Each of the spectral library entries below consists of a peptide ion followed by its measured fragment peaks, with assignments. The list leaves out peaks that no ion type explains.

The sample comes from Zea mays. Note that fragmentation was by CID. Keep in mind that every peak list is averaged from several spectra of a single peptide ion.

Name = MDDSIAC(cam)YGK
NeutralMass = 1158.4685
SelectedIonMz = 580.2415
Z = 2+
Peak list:
m=1028.419 i=87 y9
m=913.395 i=87 y8
m=800.374 i=10 y7 2nd isotope
m=799.383 i=13 y7 isotope
m=798.369 i=50 y7
m=711.337 i=36 y6
m=598.257 i=100 y5
m=527.222 i=43 y4
m=449.124 i=14 b4
m=431.115 i=11 b4-H2O
m=367.192 i=29 y3
Conf.: 99%

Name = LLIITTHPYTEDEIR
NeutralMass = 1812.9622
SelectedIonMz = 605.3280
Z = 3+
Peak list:
m=1361.625 i=6 y11
m=1159.528 i=8 y9
m=1022.467 i=100 y8
m=1005.446 i=5 y8-NH3
m=925.412 i=15 y7
m=850.934 i=17 y14^2
m=794.392 i=60 y13^2
m=785.387 i=6 y13-H2O^2
m=762.353 i=13 y6
m=737.853 i=54 y12^2
m=681.311 i=32 y11^2
m=661.308 i=6 y5
m=630.786 i=10 y10^2
m=580.265 i=16 y9^2
m=571.256 i=8 y9-H2O^2
m=532.264 i=5 y4
m=453.239 i=7 int. ITTH
m=417.239 i=6 y3
m=288.198 i=6 y2
m=199.177 i=8 a2
Conf.: 99%

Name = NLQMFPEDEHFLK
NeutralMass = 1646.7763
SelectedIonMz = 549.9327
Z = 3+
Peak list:
m=1014.475 i=100 y8
m=917.426 i=28 y7
m=788.395 i=10 y6
m=710.825 i=21 y11^2
m=702.812 i=23 y11-NH3^2 isotope
m=702.319 i=41 y11-NH3^2
m=673.358 i=24 y5
m=646.797 i=25 y10^2
m=508.249 i=36 y8^2 isotope
m=507.739 i=93 y8^2
m=471.163 i=13 int. PEDE
Conf.: 98%

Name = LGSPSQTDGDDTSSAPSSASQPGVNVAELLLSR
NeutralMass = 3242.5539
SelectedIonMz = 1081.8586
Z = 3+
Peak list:
m=1419.571 i=21 b15
m=1267.721 i=53 y12
m=1174.469 i=8 b12
m=1170.663 i=7 y11
m=1075.841 i=8 precursor-H2O^3
m=1014.583 i=18 y9
m=992.012 i=6 y20^2
m=912.981 i=36 y18^2
m=904.472 i=6 y18-NH3^2
m=900.534 i=6 y8
m=820.938 i=8 y16^2
m=801.472 i=17 y7
m=786.343 i=10 b8
m=741.907 i=10 y14^2
m=730.435 i=6 y6
m=698.891 i=13 y13^2 isotope
m=698.390 i=9 y13^2
m=671.323 i=8 b7
m=634.362 i=100 y12^2
m=601.393 i=11 y5
m=570.277 i=11 b6
m=488.310 i=8 y4
m=375.229 i=10 y3
Conf.: 99%

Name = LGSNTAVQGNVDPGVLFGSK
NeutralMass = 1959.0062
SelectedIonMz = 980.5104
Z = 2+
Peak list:
m=1317.667 i=23 y13
m=1189.606 i=29 y12
m=1156.545 i=33 b12
m=1132.587 i=12 y11
m=1041.519 i=21 b11
m=1018.545 i=13 y10
m=971.989 i=44 precursor-NH3^2
m=971.487 i=18 precursor-H2O^2
m=919.476 i=35 y9
m=828.412 i=11 b9
m=804.451 i=100 y8
m=771.388 i=33 b8
m=754.364 i=20 b8-NH3
m=753.375 i=11 b8-H2O
m=643.332 i=50 b7
m=626.309 i=22 b7-NH3
m=625.321 i=18 b7-H2O
m=615.337 i=12 a7
m=551.311 i=40 y5
m=544.264 i=29 b6
m=526.255 i=18 b6-H2O
m=473.229 i=13 b5
m=455.218 i=10 b5-H2O
m=438.227 i=20 y4
m=291.160 i=12 y3
Conf.: 99%